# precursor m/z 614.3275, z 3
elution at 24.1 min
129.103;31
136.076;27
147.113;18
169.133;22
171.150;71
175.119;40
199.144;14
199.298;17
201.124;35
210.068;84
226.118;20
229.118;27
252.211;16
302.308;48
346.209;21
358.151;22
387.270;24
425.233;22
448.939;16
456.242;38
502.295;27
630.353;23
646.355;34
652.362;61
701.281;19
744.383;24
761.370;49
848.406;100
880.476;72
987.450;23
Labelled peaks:
y1 +K: 147.113
y3 +QA: 346.209
y6 +SNV: 646.355
y7 +D: 761.370
y8 +S: 848.406
b4: 456.242
b6 +PV: 652.362
b8 +LD: 880.476
y1-18: 129.103
y2-17: 201.124
int(LD): 229.118
Top candidate: KPTEPVLDISDSNVQAK (prob. 0.99)
PTMs: none
Molecular formula: C79H133N21O29
Precursor mass error: +1.6 ppm
Backbone bonds with an ion: 8 of 16
Protein: Peptidase M24 domain-containing protein (G6F51_004870, A0A9P6YEN5)
Observed mass: 1839.961 Da

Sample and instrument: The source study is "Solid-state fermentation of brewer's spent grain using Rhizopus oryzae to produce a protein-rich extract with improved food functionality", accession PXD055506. Species listed for the study: Hordeum vulgare and Rhizopus arrhizus. Sample conditions: treatment: solid-state fermentation with Rhizopus oryzae; material: brewer's spent grain. Digestion was done with trypsin. Mass spectrometer Q Exactive HF, fragmentation HCD.